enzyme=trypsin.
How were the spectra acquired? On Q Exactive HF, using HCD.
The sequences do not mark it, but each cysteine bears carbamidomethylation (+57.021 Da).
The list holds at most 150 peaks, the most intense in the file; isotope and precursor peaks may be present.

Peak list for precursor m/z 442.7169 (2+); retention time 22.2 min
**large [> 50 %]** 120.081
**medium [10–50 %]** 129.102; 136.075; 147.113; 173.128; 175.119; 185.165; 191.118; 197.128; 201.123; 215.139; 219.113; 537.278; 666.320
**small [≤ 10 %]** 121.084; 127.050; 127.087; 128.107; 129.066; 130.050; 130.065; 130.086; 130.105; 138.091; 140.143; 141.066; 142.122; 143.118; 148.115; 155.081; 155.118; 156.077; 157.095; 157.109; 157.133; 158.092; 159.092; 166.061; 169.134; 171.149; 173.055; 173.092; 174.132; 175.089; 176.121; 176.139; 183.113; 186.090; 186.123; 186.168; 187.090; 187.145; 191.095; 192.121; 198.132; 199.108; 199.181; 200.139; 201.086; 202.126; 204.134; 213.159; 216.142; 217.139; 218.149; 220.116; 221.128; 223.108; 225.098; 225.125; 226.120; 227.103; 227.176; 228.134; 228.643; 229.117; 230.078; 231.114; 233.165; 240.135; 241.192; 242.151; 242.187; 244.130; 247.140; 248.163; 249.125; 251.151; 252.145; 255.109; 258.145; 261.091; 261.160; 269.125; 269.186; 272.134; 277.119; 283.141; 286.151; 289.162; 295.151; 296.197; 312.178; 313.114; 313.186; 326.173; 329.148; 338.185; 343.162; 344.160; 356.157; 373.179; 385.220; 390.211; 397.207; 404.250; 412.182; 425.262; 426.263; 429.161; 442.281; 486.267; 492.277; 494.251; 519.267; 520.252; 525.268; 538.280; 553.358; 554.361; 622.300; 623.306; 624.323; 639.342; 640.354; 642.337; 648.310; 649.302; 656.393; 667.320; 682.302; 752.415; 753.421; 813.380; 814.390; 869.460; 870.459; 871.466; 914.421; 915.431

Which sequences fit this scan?
AFEFTNR
ID confidence: secure

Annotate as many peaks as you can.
{"120.081": "immonium F", "121.084": "immonium F iso1", "157.109": "y1-H2O", "158.092": "y1-NH3", "175.119": "y1", "176.121": "y1 iso1", "191.118": "a2", "192.121": "a2 iso1", "219.113": "b2", "220.116": "b2 iso1", "221.128": "internal-FT-CO", "231.114": "internal-FT-H2O", "249.125": "internal-FT", "272.134": "y2-NH3", "277.119": "internal-FE", "289.162": "y2", "373.179": "y3-NH3", "390.211": "y3", "519.267": "y4-H2O", "520.252": "y4-NH3", "537.278": "y4", "538.280": "y4 iso1", "648.310": "y5-H2O", "666.320": "y5", "667.320": "y5 iso1", "813.380": "y6", "814.390": "y6 iso1"}